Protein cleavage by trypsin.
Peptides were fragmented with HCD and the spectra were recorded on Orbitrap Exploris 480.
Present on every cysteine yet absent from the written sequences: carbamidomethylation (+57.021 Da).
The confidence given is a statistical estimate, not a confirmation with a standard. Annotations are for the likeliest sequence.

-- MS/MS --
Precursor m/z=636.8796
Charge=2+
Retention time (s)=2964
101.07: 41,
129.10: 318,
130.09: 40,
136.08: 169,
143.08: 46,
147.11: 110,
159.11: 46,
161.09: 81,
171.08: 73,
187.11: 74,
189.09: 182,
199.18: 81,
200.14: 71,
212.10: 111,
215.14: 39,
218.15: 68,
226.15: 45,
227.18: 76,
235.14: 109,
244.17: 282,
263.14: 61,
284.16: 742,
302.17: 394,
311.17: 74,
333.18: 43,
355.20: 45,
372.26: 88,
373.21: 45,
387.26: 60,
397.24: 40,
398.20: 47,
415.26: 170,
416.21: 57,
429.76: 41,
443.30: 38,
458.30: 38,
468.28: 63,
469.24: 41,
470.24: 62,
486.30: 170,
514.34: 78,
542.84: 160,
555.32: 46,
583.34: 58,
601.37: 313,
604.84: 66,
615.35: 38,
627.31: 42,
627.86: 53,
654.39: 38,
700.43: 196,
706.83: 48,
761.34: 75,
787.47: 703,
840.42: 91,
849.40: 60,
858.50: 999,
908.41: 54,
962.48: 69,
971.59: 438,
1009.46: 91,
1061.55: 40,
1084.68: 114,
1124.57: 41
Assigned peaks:
* 129.10 = y1-H2O
* 130.09 = y1-NH3
* 143.08 = int AA
* 147.11 = y1
* 159.11 = int SV-CO
* 161.09 = a2
* 171.08 = b2-H2O
* 187.11 = int SV
* 189.09 = b2
* 199.18 = int LL-CO
* 200.14 = int AK
* 215.14 = int TL
* 226.15 = y2-H2O
* 227.18 = int LL
* 244.17 = y2
* 284.16 = b3-H2O
* 302.17 = b3
* 372.26 = y3
* 387.26 = a4
* 397.24 = b4-H2O
* 415.26 = b4
* 429.76 = y9++
* 443.30 = y4
* 458.30 = a5
* 468.28 = b5-H2O
* 486.30 = b5
* 514.34 = y5
* 542.84 = y11++
* 555.32 = b6-H2O
* 601.37 = y6
* 654.39 = b7-H2O
* 700.43 = y7
* 787.47 = y8
* 858.50 = y9
* 971.59 = y10
* 1084.68 = y11
Possible identities:
* STLLASVSAAKPK (99%)
Modified residues: none | Elemental formula: C56H101N15O18 | Theoretical neutral mass: 1271.7449 Da | Precursor mass error: -0.2 ppm | Cleavages seen: 11 of 12 | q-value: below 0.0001 | Neutral mass: 1271.745 Da